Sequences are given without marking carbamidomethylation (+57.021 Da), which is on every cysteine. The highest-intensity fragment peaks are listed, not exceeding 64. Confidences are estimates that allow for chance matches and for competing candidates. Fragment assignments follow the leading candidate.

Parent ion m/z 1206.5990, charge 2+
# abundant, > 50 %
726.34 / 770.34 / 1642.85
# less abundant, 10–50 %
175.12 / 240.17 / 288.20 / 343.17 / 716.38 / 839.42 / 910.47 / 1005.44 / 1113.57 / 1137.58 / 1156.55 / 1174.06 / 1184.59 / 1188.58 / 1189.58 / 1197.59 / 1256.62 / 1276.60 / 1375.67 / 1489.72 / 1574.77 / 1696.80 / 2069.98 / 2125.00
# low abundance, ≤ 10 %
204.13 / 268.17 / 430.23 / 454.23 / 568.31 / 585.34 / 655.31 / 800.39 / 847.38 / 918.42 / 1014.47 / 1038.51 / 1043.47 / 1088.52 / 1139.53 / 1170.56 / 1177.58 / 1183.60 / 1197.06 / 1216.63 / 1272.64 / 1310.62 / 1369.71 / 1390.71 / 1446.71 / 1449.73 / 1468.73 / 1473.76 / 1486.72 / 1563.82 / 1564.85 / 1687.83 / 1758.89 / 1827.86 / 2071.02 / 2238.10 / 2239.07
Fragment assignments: 175.12 (y1), 288.20 (y2), 343.17 (b3), 568.31 (y5-NH3), 585.34 (y5), 655.31 (b6), 716.38 (y6), 770.34 (b7), 1043.47 (b10), 1113.57 (y21++), 1139.53 (b11-NH3), 1156.55 (b11), 1197.59 (parent-H2O++), 1256.62 (y12), 1369.71 (y13), 1642.85 (y16), 1696.80 (b17), 1827.86 (b18), 2069.98 (y20), 2125.00 (b21), 2238.10 (b22)
Leading candidate: GERPQSDSSVIPAAATEMPAELR - 0.90
PTMs: none
Formula: C100H166N30O37S
Precursor error: +3.5 ppm
Intensity explained: 50%
Bond coverage: 10 of 22
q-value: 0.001
Precursor neutral mass: 2411.183 Da

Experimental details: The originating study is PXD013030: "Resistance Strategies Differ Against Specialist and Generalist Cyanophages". Sample conditions: organism: Synechococcus; treatment: cyanophage infection. Enzyme used for proteolysis: trypsin. Setup: Q Exactive, HCD.